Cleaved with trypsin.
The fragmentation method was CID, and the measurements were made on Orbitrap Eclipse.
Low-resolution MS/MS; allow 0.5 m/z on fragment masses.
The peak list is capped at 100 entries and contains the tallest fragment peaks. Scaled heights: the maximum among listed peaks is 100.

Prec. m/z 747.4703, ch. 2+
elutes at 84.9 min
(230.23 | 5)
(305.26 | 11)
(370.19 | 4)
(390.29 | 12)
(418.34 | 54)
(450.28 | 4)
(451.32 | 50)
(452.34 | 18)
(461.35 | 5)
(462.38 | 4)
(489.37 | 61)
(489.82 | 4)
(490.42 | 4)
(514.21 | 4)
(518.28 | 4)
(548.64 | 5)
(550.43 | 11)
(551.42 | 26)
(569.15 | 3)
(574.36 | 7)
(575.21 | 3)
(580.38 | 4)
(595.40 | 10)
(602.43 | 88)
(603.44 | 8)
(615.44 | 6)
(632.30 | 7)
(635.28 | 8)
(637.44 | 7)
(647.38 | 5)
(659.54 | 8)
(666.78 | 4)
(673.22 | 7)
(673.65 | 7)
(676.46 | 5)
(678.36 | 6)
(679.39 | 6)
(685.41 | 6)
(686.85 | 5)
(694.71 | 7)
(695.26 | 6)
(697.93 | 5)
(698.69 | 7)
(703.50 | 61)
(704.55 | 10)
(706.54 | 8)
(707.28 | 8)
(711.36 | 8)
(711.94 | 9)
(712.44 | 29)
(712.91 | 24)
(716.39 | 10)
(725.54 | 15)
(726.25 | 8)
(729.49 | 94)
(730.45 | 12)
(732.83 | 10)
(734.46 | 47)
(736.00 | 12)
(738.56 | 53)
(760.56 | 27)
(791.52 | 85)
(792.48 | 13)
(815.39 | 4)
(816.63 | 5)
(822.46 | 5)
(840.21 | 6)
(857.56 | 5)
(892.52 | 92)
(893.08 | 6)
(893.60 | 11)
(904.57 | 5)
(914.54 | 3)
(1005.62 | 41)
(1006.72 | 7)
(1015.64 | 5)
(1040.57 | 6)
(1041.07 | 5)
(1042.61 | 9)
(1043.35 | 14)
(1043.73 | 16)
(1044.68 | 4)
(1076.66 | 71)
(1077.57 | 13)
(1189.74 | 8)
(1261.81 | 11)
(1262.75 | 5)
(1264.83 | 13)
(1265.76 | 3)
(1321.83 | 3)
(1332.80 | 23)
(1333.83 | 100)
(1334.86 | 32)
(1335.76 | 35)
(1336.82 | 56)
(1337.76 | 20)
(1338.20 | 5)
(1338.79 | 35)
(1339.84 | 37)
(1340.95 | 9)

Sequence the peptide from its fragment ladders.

The precursor ion (m/z 747.4703, charge 2+) has a neutral mass of 1492.926 Da.

From a start of water plus a proton (19.018), the y ions read from the C-terminal end:
y1 451.32: +432.30 = K(+304.21)
y2 637.44: +186.12 = W
y3 734.46: +97.02 = P
y4 791.52: +57.06 = G
y5 892.52: +101.00 = T
y6 1005.62: +113.10 = L/I
y7 1076.66: +71.04 = A
Taking the last y ion from MH+ leaves 417.27 = L/I with the terminal +304.21

b series from the N-terminal end, starting value H+ (1.007):
b1 418.34: +417.33 = L/I with the terminal +304.21
b2 489.37: +71.03 = A
b3 602.43: +113.06 = L/I
b4 703.50: +101.07 = T
b5 760.56: +57.06 = G
b6 857.56: +97.00 = P
b7 1043.73: +186.17 = W
From the last b ion up to MH+ less water: 432.19 = K(+304.21)

The sequence assigned to this spectrum is [+304.2071]-LAITGPWK[+304.2071], and its computed mass is 1492.926 Da. The ladders do not distinguish L from I.

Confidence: almost certain, 99%
Fragment assignments: 451.32 y1, 637.44 y2, 734.46 y3, 791.52 y4, 892.52 y5, 1005.62 y6, 1076.66 y7, 418.34 b1, 489.37 b2, 602.43 b3, 703.50 b4, 760.56 b5, 857.56 b6, 1043.73 b7, 716.39 y3-H2O, 685.41 b4-H2O, 390.29 a1, 461.35 a2, 574.36 a3, 1015.64 a7, 738.56 parent-H2O²⁺, 452.34 y1 isotope, 603.44 b3 isotope, 704.55 b4 isotope, 792.48 y4 isotope, 1006.72 y6 isotope, 1044.68 b7 isotope, 1077.57 y7 isotope